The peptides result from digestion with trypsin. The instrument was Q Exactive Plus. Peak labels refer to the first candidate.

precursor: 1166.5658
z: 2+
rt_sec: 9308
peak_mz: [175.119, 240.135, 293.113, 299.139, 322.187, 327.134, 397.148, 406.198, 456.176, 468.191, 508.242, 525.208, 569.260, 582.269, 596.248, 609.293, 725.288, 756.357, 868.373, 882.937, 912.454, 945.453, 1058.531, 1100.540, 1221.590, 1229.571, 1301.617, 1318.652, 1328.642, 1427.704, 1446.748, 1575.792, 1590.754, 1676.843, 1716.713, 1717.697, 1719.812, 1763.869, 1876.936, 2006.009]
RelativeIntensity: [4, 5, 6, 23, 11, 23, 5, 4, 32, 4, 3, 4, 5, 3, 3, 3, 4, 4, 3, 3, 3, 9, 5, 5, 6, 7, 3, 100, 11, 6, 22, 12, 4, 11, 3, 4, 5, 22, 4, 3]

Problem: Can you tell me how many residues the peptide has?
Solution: It contains 18 residues.

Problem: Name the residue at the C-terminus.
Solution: Arginine, R.

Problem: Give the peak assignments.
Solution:
175.119 → y1
293.113 → YE internal
299.139 → a2
322.187 → y2
327.134 → b2
406.198 → YEI internal
456.176 → b3
569.260 → b4
582.269 → y4
868.373 → b7-H2O
945.453 → y7
1058.531 → y8
1221.590 → y9
1301.617 → y10-NH3
1318.652 → y10
1446.748 → y11
1575.792 → y12
1676.843 → y13
1763.869 → y14
1876.936 → y15
2006.009 → y16

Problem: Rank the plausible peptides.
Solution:
- YYEISTEKPYLSYLMEFR [0.99]

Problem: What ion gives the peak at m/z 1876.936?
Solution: The ion y15 accounts for m/z 1876.936: the last 15 residues (ISTEKPYLSYLMEFR), charge 1+.

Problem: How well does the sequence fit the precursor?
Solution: The calculated m/z equals 1166.5639; accordingly, the error equals +1.6 ppm.

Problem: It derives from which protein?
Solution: Coronin-2B (Coro2b, Q8BH44), residues 297 to 314.

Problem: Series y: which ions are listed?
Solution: y1, y2, y4, y7, y8, y9, y10, y11, y12, y13, y14, y15 and y16.